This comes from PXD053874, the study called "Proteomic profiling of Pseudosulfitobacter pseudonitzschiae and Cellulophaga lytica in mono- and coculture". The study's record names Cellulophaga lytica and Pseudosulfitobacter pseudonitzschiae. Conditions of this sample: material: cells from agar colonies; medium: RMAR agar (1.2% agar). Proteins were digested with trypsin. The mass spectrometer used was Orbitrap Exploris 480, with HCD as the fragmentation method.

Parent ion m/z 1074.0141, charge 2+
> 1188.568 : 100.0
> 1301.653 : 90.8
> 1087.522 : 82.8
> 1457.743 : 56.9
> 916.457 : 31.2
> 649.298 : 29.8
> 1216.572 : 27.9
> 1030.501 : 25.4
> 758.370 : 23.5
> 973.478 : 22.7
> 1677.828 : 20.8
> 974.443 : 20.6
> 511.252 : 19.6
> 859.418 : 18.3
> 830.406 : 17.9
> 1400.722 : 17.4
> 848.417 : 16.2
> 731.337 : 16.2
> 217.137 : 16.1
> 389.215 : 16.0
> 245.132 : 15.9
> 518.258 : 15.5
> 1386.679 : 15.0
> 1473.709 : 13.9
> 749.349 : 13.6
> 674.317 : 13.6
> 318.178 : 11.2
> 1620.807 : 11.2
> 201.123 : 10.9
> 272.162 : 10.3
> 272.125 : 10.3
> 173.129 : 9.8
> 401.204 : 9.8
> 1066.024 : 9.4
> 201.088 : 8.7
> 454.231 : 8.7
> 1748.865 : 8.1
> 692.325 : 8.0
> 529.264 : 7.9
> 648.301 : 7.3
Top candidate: MIVDNTSGIEIDTPEDLER - 0.90
PTMs: none | Species: Cellulophaga lytica
Assignments: y9+ 1087.522, y10+ 1216.572, y6+ 758.370, y8+ 974.443, y7+ 859.418, a2+ 217.137, b2+ 245.132, y12+ 1386.679, y13+ 1473.709, b6+ 674.317